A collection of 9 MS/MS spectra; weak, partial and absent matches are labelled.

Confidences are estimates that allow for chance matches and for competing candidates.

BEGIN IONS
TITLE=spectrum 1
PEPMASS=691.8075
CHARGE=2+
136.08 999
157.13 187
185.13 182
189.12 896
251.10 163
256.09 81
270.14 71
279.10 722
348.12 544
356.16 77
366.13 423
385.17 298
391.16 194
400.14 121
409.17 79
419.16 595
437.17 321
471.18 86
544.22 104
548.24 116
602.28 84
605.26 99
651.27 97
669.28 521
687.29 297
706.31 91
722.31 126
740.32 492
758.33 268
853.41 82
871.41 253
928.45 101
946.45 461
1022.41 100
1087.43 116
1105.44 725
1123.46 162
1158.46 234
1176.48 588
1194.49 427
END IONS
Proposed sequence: YDSAPATDGSGTALG
Confidence: very strong, 99%
Organism: Streptomyces avidinii | Order not fixed by the main ion series: Y1-D2, P5-A6, D8-G11, L14-G15
Peaks accounted for:
m/z 136.08: imm. Y
m/z 157.13: int. AL-CO
m/z 185.13: int. AL
m/z 189.12: y2
m/z 251.10: a2
m/z 270.14: int. PAT
m/z 279.10: b2
m/z 348.12: b3-H2O
m/z 366.13: b3
m/z 385.17: int. PATD
m/z 409.17: a4
m/z 419.16: b4-H2O
m/z 437.17: b4
m/z 605.26: b6
m/z 706.31: b7
m/z 928.45: y11-H2O
m/z 946.45: y11
m/z 1022.41: b11
m/z 1105.44: b12-H2O
m/z 1123.46: b12
m/z 1176.48: b13-H2O
m/z 1194.49: b13

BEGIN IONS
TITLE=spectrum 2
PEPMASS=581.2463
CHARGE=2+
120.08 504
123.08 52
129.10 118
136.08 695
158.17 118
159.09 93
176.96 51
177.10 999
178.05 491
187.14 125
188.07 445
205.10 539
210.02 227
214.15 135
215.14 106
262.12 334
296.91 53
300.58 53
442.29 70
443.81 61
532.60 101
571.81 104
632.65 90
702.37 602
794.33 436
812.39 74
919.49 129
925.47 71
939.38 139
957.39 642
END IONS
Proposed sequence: GFYDKDSSGW
Confidence: moderate, 75%
Peaks accounted for:
m/z 120.08: imm. F
m/z 136.08: imm. Y
m/z 159.09: imm. W
m/z 177.10: a2
m/z 205.10: b2
m/z 262.12: y2
m/z 794.33: y7
m/z 939.38: b9-H2O
m/z 957.39: b9

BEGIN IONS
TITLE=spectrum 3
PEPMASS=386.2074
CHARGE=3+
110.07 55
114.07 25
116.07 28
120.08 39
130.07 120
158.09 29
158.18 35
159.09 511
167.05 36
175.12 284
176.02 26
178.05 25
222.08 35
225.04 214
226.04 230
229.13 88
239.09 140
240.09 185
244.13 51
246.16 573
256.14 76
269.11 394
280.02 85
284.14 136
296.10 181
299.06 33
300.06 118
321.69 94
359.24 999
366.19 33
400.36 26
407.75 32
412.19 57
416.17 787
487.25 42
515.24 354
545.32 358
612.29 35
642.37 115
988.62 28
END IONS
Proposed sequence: MHFVPWLAR
Confidence: very strong, 99%
Organism: Homo sapiens | Order not fixed by the main ion series: M1-H2
Peaks accounted for:
m/z 110.07: imm. H
m/z 120.08: imm. F
m/z 158.09: y1-NH3
m/z 159.09: imm. W
m/z 175.12: y1
m/z 229.13: y2-NH3
m/z 246.16: y2
m/z 256.14: int. PW-CO
m/z 269.11: b2
m/z 284.14: int. PW
m/z 321.69: y5^2
m/z 359.24: y3
m/z 416.17: b3
m/z 487.25: a4
m/z 515.24: b4
m/z 545.32: y4
m/z 612.29: b5
m/z 642.37: y5

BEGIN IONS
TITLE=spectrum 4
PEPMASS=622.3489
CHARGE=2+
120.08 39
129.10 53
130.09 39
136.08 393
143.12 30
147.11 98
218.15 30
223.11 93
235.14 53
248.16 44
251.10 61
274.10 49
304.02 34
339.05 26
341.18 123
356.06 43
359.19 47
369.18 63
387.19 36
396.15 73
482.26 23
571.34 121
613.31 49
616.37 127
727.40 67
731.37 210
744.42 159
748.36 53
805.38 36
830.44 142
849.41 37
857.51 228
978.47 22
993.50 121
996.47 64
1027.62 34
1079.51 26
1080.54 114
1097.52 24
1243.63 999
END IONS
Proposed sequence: TDVALGQEVAIK
Confidence: strong, 85%
Organism: Homo sapiens | Order not fixed by the main ion series: T1-D2, V3-A4, G6-I11
Peaks accounted for:
m/z 129.10: y1-H2O
m/z 130.09: y1-NH3
m/z 147.11: y1
m/z 359.19: a4
m/z 369.18: b4-H2O
m/z 387.19: b4
m/z 482.26: b5-H2O
m/z 727.40: y7-NH3
m/z 744.42: y7
m/z 857.51: y8
m/z 1027.62: y10

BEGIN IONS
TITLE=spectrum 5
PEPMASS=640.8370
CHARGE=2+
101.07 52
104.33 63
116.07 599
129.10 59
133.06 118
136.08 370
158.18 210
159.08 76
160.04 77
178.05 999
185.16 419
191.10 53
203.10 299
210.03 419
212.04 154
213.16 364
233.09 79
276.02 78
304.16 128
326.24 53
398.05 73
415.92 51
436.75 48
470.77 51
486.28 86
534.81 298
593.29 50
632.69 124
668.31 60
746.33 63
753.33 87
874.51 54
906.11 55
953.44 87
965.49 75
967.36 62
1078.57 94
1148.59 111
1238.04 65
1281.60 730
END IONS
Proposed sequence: IVLAGDHMQLSP
Confidence: moderate, 70%
Peaks accounted for:
m/z 101.07: imm. Q
m/z 116.07: y1
m/z 185.16: a2
m/z 203.10: y2
m/z 213.16: b2
m/z 326.24: b3
m/z 965.49: b9
m/z 1078.57: b10
m/z 1148.59: b11-NH3

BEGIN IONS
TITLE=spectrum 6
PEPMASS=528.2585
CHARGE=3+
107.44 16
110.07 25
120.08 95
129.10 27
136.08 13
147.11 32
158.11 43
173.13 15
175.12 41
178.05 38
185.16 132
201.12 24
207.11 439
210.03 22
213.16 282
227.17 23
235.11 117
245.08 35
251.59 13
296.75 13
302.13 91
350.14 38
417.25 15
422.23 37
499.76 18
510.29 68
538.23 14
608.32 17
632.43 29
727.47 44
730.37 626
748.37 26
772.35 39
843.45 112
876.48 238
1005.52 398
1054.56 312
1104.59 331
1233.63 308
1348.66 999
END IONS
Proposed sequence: SFDEVEGVFGR[Methyl]GGGR
Confidence: moderate, 80%
Peaks accounted for:
m/z 120.08: imm. F
m/z 175.12: y1
m/z 207.11: a2
m/z 235.11: b2
m/z 245.08: int. DE
m/z 350.14: b3
m/z 608.32: y12-H2O^2
m/z 748.37: y14^2
m/z 876.48: y9
m/z 1005.52: y10
m/z 1104.59: y11
m/z 1233.63: y12
m/z 1348.66: y13

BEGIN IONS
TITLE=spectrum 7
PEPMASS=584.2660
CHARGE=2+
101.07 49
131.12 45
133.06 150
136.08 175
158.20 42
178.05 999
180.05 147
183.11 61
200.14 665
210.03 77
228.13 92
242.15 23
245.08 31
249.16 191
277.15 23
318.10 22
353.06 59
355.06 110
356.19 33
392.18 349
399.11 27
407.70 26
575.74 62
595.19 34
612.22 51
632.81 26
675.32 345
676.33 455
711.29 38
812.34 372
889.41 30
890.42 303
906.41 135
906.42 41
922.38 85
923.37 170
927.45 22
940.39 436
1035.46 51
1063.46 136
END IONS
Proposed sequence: NLQTVNVDEN with a sodium ion in place of a proton (+21.982 Da) (unlocalised)
Confidence: strong, 90%
Organism: Homo sapiens
Peaks accounted for:
m/z 101.07: imm. Q
m/z 133.06: y1
m/z 200.14: a2
m/z 228.13: b2
m/z 245.08: y2-NH3
m/z 356.19: b3
m/z 399.11: y3
m/z 575.74: p-NH3^2
m/z 595.19: y5-NH3
m/z 612.22: y5
m/z 711.29: y6
m/z 812.34: y7
m/z 889.41: b8-NH3
m/z 906.42: b8
m/z 922.38: y8-H2O
m/z 923.37: y8-NH3
m/z 940.39: y8
m/z 1035.46: b9

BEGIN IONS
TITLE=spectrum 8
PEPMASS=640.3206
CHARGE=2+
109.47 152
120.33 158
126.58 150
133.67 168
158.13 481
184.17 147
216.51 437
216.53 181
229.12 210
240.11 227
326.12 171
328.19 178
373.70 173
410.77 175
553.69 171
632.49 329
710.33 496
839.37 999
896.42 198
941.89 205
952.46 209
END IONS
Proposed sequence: LDVLEDIFC[Carbamidomethyl]R
Confidence: strong, 90%
Organism: Homo sapiens | Order not fixed by the main ion series: L1-D2, D6-R10
Peaks accounted for:
m/z 229.12: b2
m/z 328.19: b3
m/z 710.33: y5
m/z 839.37: y6
m/z 952.46: y7

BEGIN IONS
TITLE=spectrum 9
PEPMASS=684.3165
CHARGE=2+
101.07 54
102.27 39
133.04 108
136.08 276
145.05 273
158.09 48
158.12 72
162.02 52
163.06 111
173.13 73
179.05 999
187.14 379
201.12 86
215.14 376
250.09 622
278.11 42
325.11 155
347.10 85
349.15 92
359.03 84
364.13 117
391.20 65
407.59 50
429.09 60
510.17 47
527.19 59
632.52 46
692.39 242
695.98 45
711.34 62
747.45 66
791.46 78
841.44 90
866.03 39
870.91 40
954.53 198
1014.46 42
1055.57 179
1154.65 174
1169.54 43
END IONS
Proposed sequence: LSLDGQNIYNAC[Carbamidomethyl]
Confidence: strong, 90%
Organism: Homo sapiens | Order not fixed by the main ion series: L1-S2, L3-I8
Peaks accounted for:
m/z 101.07: imm. Q
m/z 133.04: imm. C(cam)
m/z 136.08: imm. Y
m/z 173.13: a2
m/z 179.05: y1
m/z 201.12: b2
m/z 250.09: y2
m/z 278.11: int. YN
m/z 347.10: y3-NH3
m/z 349.15: int. YNA
m/z 364.13: y3
m/z 391.20: int. NIY
m/z 510.17: y4-NH3
m/z 527.19: y4
m/z 841.44: b8

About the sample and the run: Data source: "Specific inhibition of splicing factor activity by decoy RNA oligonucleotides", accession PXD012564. The sample originates from Homo sapiens. The digest was prepared with trypsin. The instrument used was Q Exactive. Multiply charged fragments may be listed at their singly charged m/z, since the data were charge-deconvoluted.